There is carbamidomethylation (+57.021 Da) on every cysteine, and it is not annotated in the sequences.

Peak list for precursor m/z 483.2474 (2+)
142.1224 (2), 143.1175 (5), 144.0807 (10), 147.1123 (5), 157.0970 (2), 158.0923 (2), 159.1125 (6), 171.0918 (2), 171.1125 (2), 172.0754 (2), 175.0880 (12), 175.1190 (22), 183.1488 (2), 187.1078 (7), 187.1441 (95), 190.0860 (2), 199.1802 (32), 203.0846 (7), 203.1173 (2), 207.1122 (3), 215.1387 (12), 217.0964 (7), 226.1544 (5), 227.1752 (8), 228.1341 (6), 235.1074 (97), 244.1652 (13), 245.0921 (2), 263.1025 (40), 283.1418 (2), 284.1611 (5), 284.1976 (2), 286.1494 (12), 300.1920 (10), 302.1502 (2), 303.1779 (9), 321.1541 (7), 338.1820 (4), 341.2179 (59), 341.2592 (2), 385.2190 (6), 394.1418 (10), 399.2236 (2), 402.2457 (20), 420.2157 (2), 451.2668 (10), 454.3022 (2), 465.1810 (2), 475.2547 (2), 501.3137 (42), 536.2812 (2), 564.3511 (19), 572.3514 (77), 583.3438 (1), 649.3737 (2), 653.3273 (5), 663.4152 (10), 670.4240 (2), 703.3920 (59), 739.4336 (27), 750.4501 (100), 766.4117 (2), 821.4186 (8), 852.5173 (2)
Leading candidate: DFMAVVQR
ID confidence: secure, 99%
Molecular formula: C42H68N12O12S
Calculated mass: 964.4800 Da
Error: +0.2 ppm
Share of listed intensity explained: 46%
Backbone bonds with an ion: 6 of 7
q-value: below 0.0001
Protein: 3,4-dihydroxy-2-butanone 4-phosphate synthase (ribA, Q6MIV8)
Organism: Bdellovibrio bacteriovorus
Stretches of unproven order: D1-F2
Fragment ions:
* 143.1175 = internal-AV-CO
* 158.0923 = y1-NH3
* 171.1125 = internal-AV
* 175.0880 = internal-MA-CO
* 175.1190 = y1
* 203.0846 = internal-MA
* 228.1341 = internal-VQ
* 235.1074 = a2
* 245.0921 = b2-H2O
* 263.1025 = b2
* 286.1494 = y2-NH3
* 303.1779 = y2
* 385.2190 = y3-NH3
* 394.1418 = b3
* 402.2457 = y3
* 465.1810 = b4
* 501.3137 = y4
* 572.3514 = y5
* 703.3920 = y6
Probably co-isolated: TISVLIYR/2 at m/z 482.80, with b2 215.1387, y2 338.1820, y3 451.2668, y4 564.3511, y5 663.4152, y6 750.4501

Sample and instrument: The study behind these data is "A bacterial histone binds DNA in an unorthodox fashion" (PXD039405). Sample details: organism: Bdellovibrio bacteriovorus; material: cells; extract: whole cell extract; method: Q Exactive, HCD, 120 min gradient. Enzyme: trypsin. The peptide ions were fragmented by HCD.